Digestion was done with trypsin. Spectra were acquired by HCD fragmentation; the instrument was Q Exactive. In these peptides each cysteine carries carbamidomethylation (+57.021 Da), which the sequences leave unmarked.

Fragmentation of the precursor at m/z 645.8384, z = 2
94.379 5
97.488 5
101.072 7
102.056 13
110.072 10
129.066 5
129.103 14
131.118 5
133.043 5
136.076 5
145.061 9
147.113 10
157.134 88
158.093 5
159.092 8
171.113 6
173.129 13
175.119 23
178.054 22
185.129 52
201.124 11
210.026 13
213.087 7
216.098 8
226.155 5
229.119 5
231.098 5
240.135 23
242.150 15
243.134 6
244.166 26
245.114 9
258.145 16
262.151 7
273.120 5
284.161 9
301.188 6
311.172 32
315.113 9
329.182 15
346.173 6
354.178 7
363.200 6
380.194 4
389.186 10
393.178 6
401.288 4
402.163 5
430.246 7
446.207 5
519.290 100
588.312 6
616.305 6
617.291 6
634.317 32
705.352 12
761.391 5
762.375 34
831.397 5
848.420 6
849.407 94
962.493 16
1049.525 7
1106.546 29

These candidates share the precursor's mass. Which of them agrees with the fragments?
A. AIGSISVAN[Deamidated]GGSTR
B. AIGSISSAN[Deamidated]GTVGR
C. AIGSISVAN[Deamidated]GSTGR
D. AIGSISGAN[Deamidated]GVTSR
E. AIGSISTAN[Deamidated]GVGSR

Choose D, AIGSISGAN[Deamidated]GVTSR. Matched b and y ions by option: 10 for A, 9 for B, 9 for C, 14 for D and 10 for E.

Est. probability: 99%
Interpreted peaks: 101.072 [int. GA-CO] | 129.066 [int. GA] | 145.061 [int. GS] | 157.134 [a2] | 158.093 [y1-NH3] | 171.113 [int. IG] | 173.129 [int. SI-CO] | 175.119 [y1] | 185.129 [b2] | 201.124 [int. SI] | 216.098 [int. SGA] | 240.135 [int. IGS-H2O] | 242.150 [b3] | 258.145 [int. IGS] | 262.151 [y2] | 301.188 [a4] | 311.172 [b4-H2O] | 329.182 [b4] | 346.173 [y3-NH3] | 363.200 [y3] | 519.290 [y5] | 616.305 [y6-H2O] | 617.291 [y6-NH3] | 634.317 [y6] | 705.352 [y7] | 762.375 [y8] | 831.397 [y9-H2O] | 849.407 [y9] | 962.493 [y10] | 1049.525 [y11] | 1106.546 [y12]